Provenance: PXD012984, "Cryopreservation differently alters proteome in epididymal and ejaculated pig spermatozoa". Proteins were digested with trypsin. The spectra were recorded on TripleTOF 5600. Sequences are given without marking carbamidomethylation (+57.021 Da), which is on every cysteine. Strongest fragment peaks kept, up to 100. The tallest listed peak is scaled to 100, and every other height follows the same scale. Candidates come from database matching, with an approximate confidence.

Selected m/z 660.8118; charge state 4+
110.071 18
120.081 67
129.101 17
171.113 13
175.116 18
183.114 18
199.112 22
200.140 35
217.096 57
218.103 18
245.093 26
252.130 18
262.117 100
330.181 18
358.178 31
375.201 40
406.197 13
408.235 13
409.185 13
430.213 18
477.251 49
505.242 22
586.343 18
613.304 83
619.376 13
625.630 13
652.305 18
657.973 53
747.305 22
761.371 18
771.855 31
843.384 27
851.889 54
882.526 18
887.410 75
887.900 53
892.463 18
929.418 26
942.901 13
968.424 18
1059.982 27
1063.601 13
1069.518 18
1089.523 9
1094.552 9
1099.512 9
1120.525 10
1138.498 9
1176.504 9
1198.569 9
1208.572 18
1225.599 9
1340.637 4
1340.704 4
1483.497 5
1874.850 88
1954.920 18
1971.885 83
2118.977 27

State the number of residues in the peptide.
Residues: 20.

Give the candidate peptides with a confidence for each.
{"FNLFFPTACTTDHFYFYHRR": "99%"}

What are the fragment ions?
110.071 Imm-H | 120.081 Imm-F | 175.116 y1 | 245.093 b2-NH3 | 262.117 b2 | 358.178 b3-NH3 | 375.201 b3 | 505.242 b4-NH3 | 613.304 y8 2+ | 625.630 y14 3+ | 652.305 b5-NH3 | 657.973 y15 3+ | 761.371 y5-NH3 | 771.855 y11 2+ | 843.384 y12-NH3 2+ | 851.889 y12 2+ | 887.410 y13 2+ | 929.418 y14-NH3 2+ | 1059.982 y16 2+ | 1208.572 y8-NH3 | 1225.599 y8 | 1340.637 y9 | 1874.850 y14 | 1971.885 y15 | 2118.977 y16

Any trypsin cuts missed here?
Yes: after R19 (1 in all).

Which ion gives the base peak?
The ion b2 accounts for m/z 262.117: the first 2 residues (FN), charge 1+.